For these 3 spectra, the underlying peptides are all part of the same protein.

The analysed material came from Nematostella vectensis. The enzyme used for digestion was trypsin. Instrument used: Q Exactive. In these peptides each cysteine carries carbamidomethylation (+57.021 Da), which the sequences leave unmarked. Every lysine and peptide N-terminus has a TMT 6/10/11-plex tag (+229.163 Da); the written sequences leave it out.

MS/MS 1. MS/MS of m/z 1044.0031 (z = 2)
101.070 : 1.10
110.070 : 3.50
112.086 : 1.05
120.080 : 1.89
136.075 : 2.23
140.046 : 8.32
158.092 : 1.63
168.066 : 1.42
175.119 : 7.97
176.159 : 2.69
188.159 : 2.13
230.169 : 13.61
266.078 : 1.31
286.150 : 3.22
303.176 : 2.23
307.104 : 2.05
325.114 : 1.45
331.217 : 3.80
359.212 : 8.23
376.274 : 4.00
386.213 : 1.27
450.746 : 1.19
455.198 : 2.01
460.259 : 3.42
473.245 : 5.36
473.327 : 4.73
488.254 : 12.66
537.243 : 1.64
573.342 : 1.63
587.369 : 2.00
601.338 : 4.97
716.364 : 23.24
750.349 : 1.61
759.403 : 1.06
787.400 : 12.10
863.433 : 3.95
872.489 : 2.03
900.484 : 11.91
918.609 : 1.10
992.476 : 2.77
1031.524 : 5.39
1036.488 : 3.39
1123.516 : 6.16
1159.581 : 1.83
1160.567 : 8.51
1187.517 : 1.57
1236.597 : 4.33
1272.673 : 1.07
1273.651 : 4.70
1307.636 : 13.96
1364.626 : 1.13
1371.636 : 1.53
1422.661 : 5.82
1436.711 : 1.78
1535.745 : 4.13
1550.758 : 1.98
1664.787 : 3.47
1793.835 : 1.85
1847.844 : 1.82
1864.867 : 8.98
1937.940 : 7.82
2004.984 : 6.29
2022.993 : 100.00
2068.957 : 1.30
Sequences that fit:
1. EELDAIMQ[+0.9840]IYNSM[+15.9949]QR [highly likely, 90%]
2. EELDAIMQIYN[+0.9840]SM[+15.9949]QR [less likely, 5%]
Too few site-determining ions to place the modification firmly.
Matched peaks (top candidate): 101.070: immonium Q, 112.086: immonium R-NH3, 136.075: immonium Y, 158.092: y1-NH3, 175.119: y1, 230.169: cleaved tag, 286.150: y2-NH3, 303.176: y2, 331.217: a1, 359.212: b1, 386.213: y3-CH4SO, 460.259: a2, 473.245: y4-CH4SO, 488.254: b2, 537.243: y4, 573.342: a3, 601.338: b3, 716.364: b4, 750.349: y6-CH4SO, 759.403: a5, 787.400: b5, 863.433: y7-CH4SO, 872.489: a6, 900.484: b6, 992.476: y8-CH4SO, 1031.524: b7, 1123.516: y9-CH4SO, 1160.567: b8, 1187.517: y9, 1236.597: y10-CH4SO, 1273.651: b9, 1307.636: y11-CH4SO, 1371.636: y11, 1422.661: y12-CH4SO, 1436.711: b10, 1535.745: y13-CH4SO, 1550.758: b11, 1664.787: y14-CH4SO

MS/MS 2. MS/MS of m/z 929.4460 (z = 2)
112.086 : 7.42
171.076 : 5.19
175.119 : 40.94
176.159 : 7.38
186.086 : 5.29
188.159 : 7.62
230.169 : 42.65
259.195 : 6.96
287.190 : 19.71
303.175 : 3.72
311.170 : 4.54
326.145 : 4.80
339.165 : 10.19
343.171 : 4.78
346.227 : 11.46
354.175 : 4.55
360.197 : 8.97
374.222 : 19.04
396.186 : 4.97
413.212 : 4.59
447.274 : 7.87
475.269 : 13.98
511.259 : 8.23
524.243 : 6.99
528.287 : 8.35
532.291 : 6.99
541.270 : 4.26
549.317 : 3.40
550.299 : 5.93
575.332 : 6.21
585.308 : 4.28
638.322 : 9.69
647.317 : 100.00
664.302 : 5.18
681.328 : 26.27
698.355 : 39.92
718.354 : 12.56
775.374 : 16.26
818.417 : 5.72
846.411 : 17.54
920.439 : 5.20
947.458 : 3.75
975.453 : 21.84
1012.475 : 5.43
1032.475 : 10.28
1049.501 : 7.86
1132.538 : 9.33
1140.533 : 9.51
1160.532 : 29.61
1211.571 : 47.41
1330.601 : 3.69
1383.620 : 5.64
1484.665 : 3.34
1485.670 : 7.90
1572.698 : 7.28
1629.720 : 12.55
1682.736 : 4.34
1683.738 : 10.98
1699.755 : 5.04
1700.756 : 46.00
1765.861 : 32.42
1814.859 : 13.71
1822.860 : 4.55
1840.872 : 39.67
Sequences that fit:
1. GSTGDAGAEGQP[+15.9949]GPAGQR [highly likely, 90%]
Matched peaks: 112.086: immonium R-NH3, 171.076: int(P[+15.9949]G), 175.119: y1, 186.086: int(GQ), 230.169: cleaved tag, 259.195: a1, 287.190: b1, 303.175: y2, 339.165: int(P[+15.9949]GPA), 343.171: y3-NH3, 346.227: a2, 354.175: int(PAGQ), 360.197: y3, 374.222: b2, 396.186: int(QP[+15.9949]GP), 447.274: a3, 475.269: b3, 511.259: y5-NH3, 524.243: int(P[+15.9949]GPAGQ), 528.287: y5, 532.291: b4, 585.308: y6, 647.317: b5, 681.328: y7-NH3, 698.355: y7, 718.354: b6, 775.374: b7, 818.417: a8, 846.411: b8, 920.439: parent-H2O^2, 947.458: a9, 975.453: b9, 1012.475: y10, 1032.475: b10, 1132.538: a11, 1140.533: y12, 1160.532: b11, 1211.571: y13, 1330.601: b13, 1383.620: y15, 1484.665: y16

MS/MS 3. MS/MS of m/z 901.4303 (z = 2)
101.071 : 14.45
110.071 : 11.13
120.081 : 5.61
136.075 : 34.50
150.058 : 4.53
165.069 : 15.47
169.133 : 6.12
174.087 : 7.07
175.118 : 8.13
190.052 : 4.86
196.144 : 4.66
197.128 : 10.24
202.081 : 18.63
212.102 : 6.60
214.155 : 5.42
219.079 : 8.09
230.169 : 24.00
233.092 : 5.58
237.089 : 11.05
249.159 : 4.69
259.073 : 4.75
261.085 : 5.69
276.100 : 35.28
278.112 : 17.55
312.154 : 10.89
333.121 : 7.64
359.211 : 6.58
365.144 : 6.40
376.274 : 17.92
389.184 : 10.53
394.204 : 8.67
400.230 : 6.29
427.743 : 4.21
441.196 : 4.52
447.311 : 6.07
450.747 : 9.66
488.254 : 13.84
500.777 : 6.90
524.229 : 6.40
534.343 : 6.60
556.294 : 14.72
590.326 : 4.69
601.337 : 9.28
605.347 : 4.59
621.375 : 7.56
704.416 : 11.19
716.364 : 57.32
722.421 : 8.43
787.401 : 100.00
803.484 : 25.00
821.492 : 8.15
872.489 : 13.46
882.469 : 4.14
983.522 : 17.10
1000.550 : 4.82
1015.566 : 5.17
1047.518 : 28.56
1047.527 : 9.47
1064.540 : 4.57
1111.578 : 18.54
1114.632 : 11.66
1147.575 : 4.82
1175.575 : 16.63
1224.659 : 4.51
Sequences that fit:
1. EELDAIM[+15.9949]QIYNSM [almost certain, 99%]
Matched peaks: 101.071: immonium Q, 136.075: immonium Y, 150.058: y1, 219.079: y2-H2O, 230.169: cleaved tag, 237.089: y2, 333.121: y3-H2O, 359.211: b1, 365.144: int(YNS), 389.184: int(IM[+15.9949]Q), 488.254: b2, 601.337: b3, 716.364: b4, 787.401: b5, 882.469: b6-H2O, 983.522: b7-CH4SO, 1047.527: b7, 1111.578: b8-CH4SO, 1147.575: a8, 1175.575: b8, 1224.659: b9-CH4SO

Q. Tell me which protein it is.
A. Fibrillar collagen NC1 domain-containing protein (NEMVEDRAFT_v1g240903, A7RV65).